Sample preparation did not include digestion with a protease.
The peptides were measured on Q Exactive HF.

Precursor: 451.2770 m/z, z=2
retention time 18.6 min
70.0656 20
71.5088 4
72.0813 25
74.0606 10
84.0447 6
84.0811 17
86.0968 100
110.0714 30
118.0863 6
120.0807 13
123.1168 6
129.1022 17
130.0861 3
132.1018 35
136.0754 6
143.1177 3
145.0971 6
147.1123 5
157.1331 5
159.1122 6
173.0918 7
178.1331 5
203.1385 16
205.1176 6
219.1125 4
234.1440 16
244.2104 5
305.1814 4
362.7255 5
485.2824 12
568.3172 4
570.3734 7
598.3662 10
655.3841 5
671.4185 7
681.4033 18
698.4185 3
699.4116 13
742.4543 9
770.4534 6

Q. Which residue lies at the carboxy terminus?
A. Leucine or isoleucine (L/I).

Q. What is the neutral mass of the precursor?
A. (m/z − 1.00728) × 2 = 900.539 Da.

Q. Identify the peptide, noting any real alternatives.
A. GRISALTAL
Chance of being right: 0.95

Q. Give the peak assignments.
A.
imm L/I: 86.0968
y1: 132.1018
b7-H2O: 681.4033
y2: 203.1385
b7: 699.4116
b5: 485.2824
imm T: 74.0606
b6: 598.3662
a8: 742.4543
a7: 671.4185
a6: 570.3734
internal TA: 173.0918
b8: 770.4534
internal TA-CO: 145.0971

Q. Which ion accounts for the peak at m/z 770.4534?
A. The ion b8 accounts for m/z 770.4534: the first 8 residues (GRISALTA), charge 1+.

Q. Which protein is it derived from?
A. Perforin-1 (PRF1, P14222), residues 231 to 239.

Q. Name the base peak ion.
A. m/z 86.0968: imm L/I, the immonium ion of leucine or isoleucine.